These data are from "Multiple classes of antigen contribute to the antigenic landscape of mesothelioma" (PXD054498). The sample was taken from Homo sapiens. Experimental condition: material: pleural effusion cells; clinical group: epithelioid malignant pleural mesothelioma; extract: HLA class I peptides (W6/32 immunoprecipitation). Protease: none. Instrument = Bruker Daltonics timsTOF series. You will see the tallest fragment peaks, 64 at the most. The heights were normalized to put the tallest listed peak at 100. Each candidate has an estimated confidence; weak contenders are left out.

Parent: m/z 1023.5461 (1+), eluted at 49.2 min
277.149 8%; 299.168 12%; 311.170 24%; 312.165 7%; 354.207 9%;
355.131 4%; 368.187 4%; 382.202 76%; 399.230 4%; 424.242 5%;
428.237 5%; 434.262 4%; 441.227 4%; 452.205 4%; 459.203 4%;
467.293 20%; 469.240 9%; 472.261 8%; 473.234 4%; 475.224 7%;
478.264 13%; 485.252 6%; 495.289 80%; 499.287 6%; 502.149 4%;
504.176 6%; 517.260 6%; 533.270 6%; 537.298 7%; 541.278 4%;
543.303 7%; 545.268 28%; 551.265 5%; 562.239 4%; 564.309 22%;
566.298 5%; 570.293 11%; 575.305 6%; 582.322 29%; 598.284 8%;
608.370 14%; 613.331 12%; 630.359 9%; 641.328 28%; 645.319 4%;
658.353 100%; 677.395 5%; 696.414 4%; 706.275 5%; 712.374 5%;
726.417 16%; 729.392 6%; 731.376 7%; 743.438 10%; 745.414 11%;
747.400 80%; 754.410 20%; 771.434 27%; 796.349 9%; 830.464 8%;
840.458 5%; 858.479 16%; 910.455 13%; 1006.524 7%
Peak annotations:
m/z 551.27: y5
m/z 747.40: y7 +PV
m/z 910.46: y8 +Y
m/z 277.15: b2 +IY
m/z 658.35: b6
m/z 771.43: b7 +I
m/z 858.48: b8 +S
m/z 533.27: y5-H2O
m/z 729.39: y7-H2O
m/z 570.29: b5-NH3
m/z 641.33: b6-NH3
m/z 754.41: b7-NH3
m/z 840.46: b8-H2O
m/z 630.36: a6
m/z 743.44: a7
m/z 830.46: a8
m/z 1006.52: precursor-NH3
m/z 299.17: internal NAI
m/z 311.17: internal PVN
m/z 382.20: internal PVNA
m/z 495.29: internal PVNAI
m/z 582.32: internal PVNAIS
Proposed peptide: IYPVNAISF (0.99)
Molecular formula: C50H74N10O13
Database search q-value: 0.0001
Protein match: Mitotic checkpoint protein BUB3 (BUB3, O43684)
Location: 234-242
Protein's organism: Homo sapiens